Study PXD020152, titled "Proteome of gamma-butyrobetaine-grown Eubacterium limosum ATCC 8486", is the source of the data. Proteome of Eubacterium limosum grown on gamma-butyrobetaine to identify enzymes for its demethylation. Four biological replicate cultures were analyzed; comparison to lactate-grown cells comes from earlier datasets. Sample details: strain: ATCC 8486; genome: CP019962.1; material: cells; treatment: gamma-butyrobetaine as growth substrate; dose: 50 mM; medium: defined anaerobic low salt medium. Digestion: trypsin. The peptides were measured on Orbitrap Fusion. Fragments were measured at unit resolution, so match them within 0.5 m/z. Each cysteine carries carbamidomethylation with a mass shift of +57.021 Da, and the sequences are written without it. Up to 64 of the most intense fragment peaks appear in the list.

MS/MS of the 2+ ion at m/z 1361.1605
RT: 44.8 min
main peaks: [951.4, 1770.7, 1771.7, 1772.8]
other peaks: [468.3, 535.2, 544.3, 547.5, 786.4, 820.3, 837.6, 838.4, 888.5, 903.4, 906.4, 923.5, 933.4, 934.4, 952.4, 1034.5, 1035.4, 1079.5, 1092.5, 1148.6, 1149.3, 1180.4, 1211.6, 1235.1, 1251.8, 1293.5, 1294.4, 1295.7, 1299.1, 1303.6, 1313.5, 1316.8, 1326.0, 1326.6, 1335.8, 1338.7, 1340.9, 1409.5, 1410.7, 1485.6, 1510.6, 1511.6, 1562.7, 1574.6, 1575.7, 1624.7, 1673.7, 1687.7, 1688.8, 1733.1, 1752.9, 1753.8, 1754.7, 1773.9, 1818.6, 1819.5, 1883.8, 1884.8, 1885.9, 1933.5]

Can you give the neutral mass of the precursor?
In daltons, 2720.306, from (m/z − 1.00728) × 2.

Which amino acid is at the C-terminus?
K, lysine.

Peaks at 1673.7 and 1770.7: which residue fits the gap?
They sit 97.0 apart, and that matches proline (P) (residue mass 97.1).

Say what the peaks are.
820.3 b7-H2O; 838.4 b7; 903.4 y8; 923.5 a8; 951.4 b8; 952.4 b8 isotope; 1034.5 y9; 1035.4 y9 isotope; 1211.6 b10; 1303.6 y22++; 1510.6 y13; 1574.6 b13; 1575.7 b13 isotope; 1673.7 y14; 1687.7 b14; 1688.8 b14 isotope; 1752.9 y15-H2O; 1753.8 y15-NH3; 1770.7 y15; 1771.7 y15 isotope; 1883.8 y16; 1884.8 y16 isotope

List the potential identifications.
DGFLFEEIPYTDFLMNEITGEIK - 99%

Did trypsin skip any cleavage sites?
None.